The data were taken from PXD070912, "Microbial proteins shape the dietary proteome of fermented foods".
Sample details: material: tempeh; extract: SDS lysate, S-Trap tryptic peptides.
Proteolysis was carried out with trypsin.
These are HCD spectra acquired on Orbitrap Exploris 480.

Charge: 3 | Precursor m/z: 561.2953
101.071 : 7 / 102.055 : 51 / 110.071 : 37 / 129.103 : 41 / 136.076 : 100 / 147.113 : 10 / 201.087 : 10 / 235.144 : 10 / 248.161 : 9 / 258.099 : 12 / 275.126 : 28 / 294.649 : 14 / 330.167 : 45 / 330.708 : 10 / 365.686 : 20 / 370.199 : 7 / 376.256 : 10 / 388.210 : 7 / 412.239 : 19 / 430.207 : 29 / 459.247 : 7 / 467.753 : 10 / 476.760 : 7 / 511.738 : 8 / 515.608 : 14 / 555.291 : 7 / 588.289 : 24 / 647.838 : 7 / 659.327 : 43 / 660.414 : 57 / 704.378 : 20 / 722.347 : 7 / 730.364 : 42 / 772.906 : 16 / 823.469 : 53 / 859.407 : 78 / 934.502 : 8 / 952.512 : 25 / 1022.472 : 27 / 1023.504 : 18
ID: HHLAEAAEYVGQKTK
ID confidence: 99%
Modifications: none; Theoretical neutral mass: 1680.8584 Da; Error: +3.4 ppm; Share of listed intensity explained: 89%; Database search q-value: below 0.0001; Order taken from the database: V10-Q12
Identified fragments:
immonium Y: 136.076
b8: 859.407
y7: 823.469
immonium E: 102.055
b6 2+: 330.167
b6: 659.327
b7: 730.364
y1-H2O: 129.103
immonium H: 110.071
b8 2+: 430.207
b2: 275.126
b9: 1022.472
y8: 952.512
b5: 588.289
y13 2+: 704.378
b7 2+: 365.686
y7 2+: 412.239
y14 2+: 772.906
b5 2+: 294.649
y14 3+: 515.608
y1: 147.113
y3: 376.256
int(AE): 201.087
y6 2+: 330.708
y8-H2O 2+: 467.753
y2: 248.161
y8-H2O: 934.502
b9 2+: 511.738
y8 2+: 476.760
b3: 388.210
b4: 459.247
immonium Q: 101.071
y12 2+: 647.838
b3-H2O: 370.199
p-H2O 3+: 555.291